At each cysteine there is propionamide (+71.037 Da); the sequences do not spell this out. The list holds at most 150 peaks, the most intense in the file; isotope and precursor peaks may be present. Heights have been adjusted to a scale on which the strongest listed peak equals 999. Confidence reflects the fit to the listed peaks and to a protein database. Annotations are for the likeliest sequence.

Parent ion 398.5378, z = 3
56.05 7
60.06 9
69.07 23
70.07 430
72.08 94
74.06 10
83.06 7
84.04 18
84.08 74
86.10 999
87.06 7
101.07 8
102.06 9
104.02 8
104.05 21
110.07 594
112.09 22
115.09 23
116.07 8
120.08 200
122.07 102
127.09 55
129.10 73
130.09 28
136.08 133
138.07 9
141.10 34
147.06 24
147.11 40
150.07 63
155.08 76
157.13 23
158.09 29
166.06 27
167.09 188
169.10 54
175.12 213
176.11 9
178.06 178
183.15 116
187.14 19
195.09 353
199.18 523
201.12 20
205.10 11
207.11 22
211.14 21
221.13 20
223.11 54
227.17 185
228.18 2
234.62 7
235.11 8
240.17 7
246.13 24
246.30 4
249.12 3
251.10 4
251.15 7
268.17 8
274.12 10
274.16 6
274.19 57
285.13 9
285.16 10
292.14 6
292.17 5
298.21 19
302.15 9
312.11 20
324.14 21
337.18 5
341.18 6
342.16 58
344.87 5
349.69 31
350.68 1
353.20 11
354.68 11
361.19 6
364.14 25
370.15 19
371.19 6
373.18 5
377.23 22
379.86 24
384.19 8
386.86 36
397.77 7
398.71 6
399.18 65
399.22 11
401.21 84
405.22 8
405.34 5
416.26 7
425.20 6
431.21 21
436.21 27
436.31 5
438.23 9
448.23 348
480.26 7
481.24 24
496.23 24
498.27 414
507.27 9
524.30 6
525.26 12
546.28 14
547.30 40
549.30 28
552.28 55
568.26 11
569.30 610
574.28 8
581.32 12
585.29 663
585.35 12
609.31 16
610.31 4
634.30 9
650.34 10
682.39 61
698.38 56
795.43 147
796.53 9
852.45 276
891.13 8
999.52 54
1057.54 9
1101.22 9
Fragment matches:
ion	m/z
y1 +R	175.12
y2 +V	274.19
y3 +C	448.23
y4 +H	585.29
y5 +I	698.38
y5(2+)	349.69
y6 +P	795.43
y7 +G	852.45
y8 +F	999.52
b2 +GH	195.09
b3 +F	342.16
b5 +GP	496.23
b6 +I	609.31
y1-NH3	158.09
y3-NH3	431.21
y4-NH3	568.26
b3-H2O	324.14
a2	167.09
a6	581.32
internal GP-CO	127.09
internal GP	155.08
internal PI-CO	183.15
internal FG	205.10
internal PI	211.14
internal CV-CO	246.13
internal IH	251.15
internal GPI	268.17
internal CV	274.12
internal FGP	302.15
internal HC	312.11
internal GPIH	405.22
imm(P)	70.07
imm(V)	72.08
imm(L/I)	86.10
imm(H)	110.07
imm(R-NH3)	112.09
imm(F)	120.08
b6+i	610.31
Suggested sequence: GHFGPIHCVR - 99%
Intensity explained: 59%
Bonds covered: 8 of 9
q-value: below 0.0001

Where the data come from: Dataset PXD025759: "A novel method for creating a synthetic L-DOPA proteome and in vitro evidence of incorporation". Origin (species): Homo sapiens. The digesting enzyme was trypsin. Which instrument? Q Exactive.